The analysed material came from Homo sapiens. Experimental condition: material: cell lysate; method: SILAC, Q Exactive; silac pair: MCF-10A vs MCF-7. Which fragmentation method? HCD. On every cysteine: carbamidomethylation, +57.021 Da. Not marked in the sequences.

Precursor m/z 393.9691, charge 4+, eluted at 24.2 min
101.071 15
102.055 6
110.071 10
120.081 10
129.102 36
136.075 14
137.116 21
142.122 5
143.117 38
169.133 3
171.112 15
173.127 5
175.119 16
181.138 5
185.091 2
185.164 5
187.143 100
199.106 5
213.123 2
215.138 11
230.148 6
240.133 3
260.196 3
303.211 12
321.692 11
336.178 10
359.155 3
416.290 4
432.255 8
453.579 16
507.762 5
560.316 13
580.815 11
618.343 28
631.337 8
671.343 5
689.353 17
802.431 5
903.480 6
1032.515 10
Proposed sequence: TLPTKETIEQEKR
Est. probability: 0.99
Modified residues: none
Formula: C67H117N19O24
Intensity explained: 59%
Taxon: Homo sapiens
Residues the ladder does not order: T1-L2
Labelled peaks: [(101.071, "imm(Q)"), (102.055, "imm(E)"), (171.112, "PT-28 internal"), (175.119, "y1"), (187.143, "a2"), (199.106, "PT internal"), (215.138, "b2"), (230.148, "TK internal"), (303.211, "y2"), (336.178, "y5-18(2+)"), (432.255, "y3"), (453.579, "y11(3+)"), (507.762, "y8-18(2+)"), (560.316, "y4"), (580.815, "y9(2+)"), (631.337, "y10(2+)"), (671.343, "y5-18"), (689.353, "y5"), (802.431, "y6"), (903.480, "y7"), (1032.515, "y8")]